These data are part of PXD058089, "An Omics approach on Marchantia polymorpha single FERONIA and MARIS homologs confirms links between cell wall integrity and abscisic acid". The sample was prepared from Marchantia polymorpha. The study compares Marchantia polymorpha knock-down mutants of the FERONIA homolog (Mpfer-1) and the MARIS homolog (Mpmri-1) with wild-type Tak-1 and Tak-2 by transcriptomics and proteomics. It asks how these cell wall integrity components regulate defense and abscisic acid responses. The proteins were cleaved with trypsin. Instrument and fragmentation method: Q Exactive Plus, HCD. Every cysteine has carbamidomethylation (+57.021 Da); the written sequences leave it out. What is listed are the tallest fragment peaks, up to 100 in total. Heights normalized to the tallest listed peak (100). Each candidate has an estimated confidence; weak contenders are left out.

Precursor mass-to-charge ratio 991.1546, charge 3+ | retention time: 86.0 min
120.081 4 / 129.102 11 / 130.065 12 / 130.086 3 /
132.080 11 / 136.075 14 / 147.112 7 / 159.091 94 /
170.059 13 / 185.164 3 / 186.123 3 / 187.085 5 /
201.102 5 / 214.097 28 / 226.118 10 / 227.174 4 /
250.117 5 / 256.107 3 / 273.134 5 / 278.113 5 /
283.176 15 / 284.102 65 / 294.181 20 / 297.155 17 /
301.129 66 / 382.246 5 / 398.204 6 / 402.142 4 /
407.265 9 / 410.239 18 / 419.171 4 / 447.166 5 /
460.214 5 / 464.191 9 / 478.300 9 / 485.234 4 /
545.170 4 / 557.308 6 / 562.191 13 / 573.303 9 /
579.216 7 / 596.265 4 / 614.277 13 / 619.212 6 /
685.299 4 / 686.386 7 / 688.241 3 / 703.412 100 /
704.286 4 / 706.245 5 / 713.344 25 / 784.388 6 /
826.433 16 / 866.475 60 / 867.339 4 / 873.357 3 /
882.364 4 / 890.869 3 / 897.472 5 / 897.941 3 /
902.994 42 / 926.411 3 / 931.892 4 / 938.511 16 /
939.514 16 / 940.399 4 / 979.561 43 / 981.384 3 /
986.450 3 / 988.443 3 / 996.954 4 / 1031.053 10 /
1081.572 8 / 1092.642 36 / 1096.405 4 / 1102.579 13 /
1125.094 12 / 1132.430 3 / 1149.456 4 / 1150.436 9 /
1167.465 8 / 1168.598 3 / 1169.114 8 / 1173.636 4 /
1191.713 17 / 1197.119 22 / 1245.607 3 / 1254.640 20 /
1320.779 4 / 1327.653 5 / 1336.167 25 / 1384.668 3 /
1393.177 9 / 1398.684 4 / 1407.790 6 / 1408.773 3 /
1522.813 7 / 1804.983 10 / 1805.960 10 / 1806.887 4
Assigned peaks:
ion	m/z
imm F	120.08
y1-H2O	129.10
y1-NH3	130.09
imm Y	136.08
y1	147.11
imm W	159.09
int(GK)	186.12
int(PQ)	226.12
int(IL)	227.17
int(NY-CO)	250.12
a2	273.13
int(NY)	278.11
int(PGK)	283.18
b2-NH3	284.10
y2	294.18
int(QAP)	297.16
b2	301.13
int(PGKD)	398.20
y3	407.27
int(PQAI)	410.24
b3-NH3	447.17
b3	464.19
y4	478.30
int(PGKDS)	485.23
int(PQAIF)	557.31
b4-NH3	562.19
b4	579.22
int(PGKDSE)	614.28
b5-NH3	619.21
y6-NH3	686.39
y6	703.41
b6-NH3	706.25
y7	866.48
b17-NH3++	882.36
b17++	890.87
y16++	902.99
b18-NH3++	931.89
y17++	938.51
b18++	940.40
y8	979.56
b19-NH3++	988.44
b19++	996.95
y19++	1031.05
y20++	1081.57
y9	1092.64
y21++	1125.09
b11-H2O	1149.46
b11-NH3	1150.44
b11	1167.47
y22++	1168.60
y10	1191.71
y23++	1197.12
y24++	1254.64
y25-NH3++	1327.65
y25++	1336.17
y26-NH3++	1384.67
y26++	1393.18
y12	1407.79
y13	1522.81
y16	1804.98
Candidates, best first:
1. WNYDGSSTGQAPGKDSEVILYPQAIFK, very high, 99%
Modifications: none | Calculated monoisotopic mass: 2970.4400 Da | Error: +0.7 ppm | Order not shown by the fragments: G9-Q10, P12-K14, S16-E17, P22-Q23